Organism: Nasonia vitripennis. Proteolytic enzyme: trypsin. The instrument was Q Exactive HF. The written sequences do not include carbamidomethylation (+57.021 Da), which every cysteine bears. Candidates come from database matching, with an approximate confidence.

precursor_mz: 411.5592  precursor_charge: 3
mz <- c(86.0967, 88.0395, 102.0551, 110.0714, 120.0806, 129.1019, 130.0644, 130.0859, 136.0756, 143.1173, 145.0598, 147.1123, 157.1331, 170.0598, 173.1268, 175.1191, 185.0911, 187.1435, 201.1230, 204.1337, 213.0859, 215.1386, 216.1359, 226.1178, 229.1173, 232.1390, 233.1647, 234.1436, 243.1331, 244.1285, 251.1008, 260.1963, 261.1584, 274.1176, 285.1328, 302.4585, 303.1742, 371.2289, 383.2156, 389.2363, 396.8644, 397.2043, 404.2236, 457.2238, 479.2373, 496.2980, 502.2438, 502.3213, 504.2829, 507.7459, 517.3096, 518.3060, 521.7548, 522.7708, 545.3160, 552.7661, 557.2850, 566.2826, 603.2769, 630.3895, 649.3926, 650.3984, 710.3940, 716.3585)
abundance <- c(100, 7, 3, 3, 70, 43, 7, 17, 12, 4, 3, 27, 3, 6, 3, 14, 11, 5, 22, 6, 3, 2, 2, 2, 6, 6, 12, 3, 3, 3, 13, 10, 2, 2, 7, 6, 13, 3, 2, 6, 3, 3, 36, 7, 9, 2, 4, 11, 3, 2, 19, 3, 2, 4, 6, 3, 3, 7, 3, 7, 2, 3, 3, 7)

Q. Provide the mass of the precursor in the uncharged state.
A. The value is 1231.656 Da, the product of (m/z − 1.00728) and 3.

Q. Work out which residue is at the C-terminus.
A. Arginine, symbol R.

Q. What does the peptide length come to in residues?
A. Residue count: 11.

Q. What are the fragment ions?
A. 86.0967 [imm. L/I] | 120.0806 [imm. F] | 404.2236 [y4] | 517.3096 [y5] | 175.1191 [y1] | 303.1742 [y3] | 185.0911 [a2] | 630.3895 [y6] | 88.0395 [a1] | 716.3585 [b6] | 232.1390 [y2] | 187.1435 [internal IT-CO] | 371.2289 [y7-NH3²⁺] | 213.0859 [b2] | 603.2769 [b5] | 244.1285 [internal DK] | 504.2829 [internal FDKI] | 215.1386 [internal IT]

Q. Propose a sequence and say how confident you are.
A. DPFDKIITAGR (confidence 99%)